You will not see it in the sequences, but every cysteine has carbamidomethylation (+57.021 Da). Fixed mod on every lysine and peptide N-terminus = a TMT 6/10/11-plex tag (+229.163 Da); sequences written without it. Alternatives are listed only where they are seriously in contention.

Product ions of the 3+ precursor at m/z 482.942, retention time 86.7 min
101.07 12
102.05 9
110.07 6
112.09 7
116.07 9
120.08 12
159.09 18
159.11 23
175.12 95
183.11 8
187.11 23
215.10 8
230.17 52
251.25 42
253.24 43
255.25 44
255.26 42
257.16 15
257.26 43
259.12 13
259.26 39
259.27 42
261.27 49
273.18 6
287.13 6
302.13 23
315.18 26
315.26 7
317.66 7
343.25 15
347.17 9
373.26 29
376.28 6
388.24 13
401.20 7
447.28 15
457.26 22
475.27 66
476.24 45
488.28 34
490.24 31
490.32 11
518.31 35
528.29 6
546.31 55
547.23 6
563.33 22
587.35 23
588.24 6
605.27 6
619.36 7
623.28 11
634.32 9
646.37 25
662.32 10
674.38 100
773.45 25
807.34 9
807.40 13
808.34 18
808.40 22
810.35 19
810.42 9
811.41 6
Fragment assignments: 175.12: y1 | 475.27: b3 | 546.31: b4 | 230.17: tag ion | 518.31: a4 | 488.28: y4 | 373.26: y3 | 302.13: internal SVD | 587.35: y5 | 457.26: b3-H2O | 447.28: a3 | 257.16: y2-NH3 | 388.24: b2 | 101.07: immonium Q | 112.09: immonium R-NH3 | 401.20: internal VSVD | 528.29: b4-H2O | 287.13: internal SAQ
Top candidate: TGSAQVSVDVVR
Posterior probability: 99%
Next best: none found
PTMs: only the fixed ones | Intensity explained: 35% | Bonds covered: 7 of 11 | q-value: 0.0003

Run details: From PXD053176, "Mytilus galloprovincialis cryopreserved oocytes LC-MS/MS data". Sample species: Mytilus galloprovincialis. Experimental condition: material: oocytes; multiplexed conditions: seawater control, DMSO 1.5 M, ethylene glycol 1.5 M, each cryoprotectant with flash freezing or monitored slow freezing; fraction: 3. Digestion protease: trypsin. Instrument for these spectra: LTQ Orbitrap Elite.